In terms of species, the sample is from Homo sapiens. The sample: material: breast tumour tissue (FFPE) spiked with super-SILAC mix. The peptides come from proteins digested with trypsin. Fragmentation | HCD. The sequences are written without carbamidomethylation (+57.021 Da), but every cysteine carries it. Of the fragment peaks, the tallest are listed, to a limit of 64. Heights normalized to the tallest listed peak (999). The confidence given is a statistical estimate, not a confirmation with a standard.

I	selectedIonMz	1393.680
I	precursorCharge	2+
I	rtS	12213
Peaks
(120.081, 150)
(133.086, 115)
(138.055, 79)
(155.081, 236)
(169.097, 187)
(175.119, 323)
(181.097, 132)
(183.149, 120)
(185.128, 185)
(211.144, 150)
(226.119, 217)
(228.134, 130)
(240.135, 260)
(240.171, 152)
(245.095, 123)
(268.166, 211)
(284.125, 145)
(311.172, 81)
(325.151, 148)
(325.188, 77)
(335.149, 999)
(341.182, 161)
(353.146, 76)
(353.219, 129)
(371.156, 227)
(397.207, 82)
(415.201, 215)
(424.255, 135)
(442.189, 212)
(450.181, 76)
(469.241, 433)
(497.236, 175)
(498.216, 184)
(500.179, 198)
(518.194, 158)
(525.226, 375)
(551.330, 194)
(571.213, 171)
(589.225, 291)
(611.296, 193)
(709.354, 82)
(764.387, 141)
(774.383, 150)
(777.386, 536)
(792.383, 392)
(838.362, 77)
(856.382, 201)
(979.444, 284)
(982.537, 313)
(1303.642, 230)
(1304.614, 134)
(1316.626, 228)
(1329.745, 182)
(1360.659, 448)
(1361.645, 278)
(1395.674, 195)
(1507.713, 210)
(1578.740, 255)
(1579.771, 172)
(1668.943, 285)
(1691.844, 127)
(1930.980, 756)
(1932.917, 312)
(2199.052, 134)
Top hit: M[Oxidation]PGTDAPGIPAALAFGPQVSDTLLDCR, confident
PTMs: oxidation on M1
Matched intensity: 65%
Bond coverage: 14 of 26
Species: Homo sapiens
Assigned peaks: 175.119 -> y1 | 335.149 -> y2 | 450.181 -> y3 | 777.386 -> y6 | 979.444 -> y8 | 1303.642 -> y11 | 1360.659 -> y12 | 1507.713 -> y13 | 1578.740 -> y14 | 1691.844 -> y15 | 1930.980 -> y18 | 245.095 -> b2 | 518.194 -> b5 | 589.225 -> b6 | 856.382 -> b9 | 181.097 -> b2-CH4SO | 500.179 -> b5-H2O | 525.226 -> b6-CH4SO | 571.213 -> b6-H2O | 792.383 -> b9-CH4SO | 838.362 -> b9-H2O | 155.081 -> int. PG | 169.097 -> int. AP | 183.149 -> int. IP-CO | 185.128 -> int. AL | 211.144 -> int. IP | 226.119 -> int. PQ | 228.134 -> int. QV | 240.135 -> int. PAA | 268.166 -> int. PGI | 284.125 -> int. DAP | 325.188 -> int. PQV | 353.219 -> int. IPAA | 371.156 -> int. PGTD | 424.255 -> int. PAALA | 442.189 -> int. PGTDA | 120.081 -> Imm-F